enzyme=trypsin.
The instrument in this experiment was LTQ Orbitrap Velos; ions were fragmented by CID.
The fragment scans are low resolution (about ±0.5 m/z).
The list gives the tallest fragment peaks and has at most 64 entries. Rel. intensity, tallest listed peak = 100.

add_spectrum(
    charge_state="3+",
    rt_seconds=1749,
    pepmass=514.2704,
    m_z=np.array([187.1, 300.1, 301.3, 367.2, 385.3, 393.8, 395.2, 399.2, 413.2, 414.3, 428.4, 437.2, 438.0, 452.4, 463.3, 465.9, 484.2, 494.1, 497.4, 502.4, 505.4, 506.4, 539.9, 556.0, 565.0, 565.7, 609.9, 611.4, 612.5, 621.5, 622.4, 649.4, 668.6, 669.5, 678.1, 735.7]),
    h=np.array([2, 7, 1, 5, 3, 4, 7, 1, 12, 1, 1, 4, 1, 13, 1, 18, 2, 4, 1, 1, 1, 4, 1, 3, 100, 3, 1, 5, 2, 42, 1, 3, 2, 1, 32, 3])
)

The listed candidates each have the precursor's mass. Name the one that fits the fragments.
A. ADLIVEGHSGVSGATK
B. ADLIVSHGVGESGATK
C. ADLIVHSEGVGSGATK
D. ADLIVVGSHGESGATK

Candidate D.

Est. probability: 99%
Peak labels:
565.0: y12^2
621.5: y13^2
678.1: y14^2
465.9: y10^2
452.4: y14^3
413.2: b4
300.1: b3
395.2: b4-H2O
611.4: b6
437.2: y9^2
393.8: y8^2
506.4: y11-H2O^2
735.7: y15^2
649.4: y7
612.5: b6 M+1
414.3: b4 M+1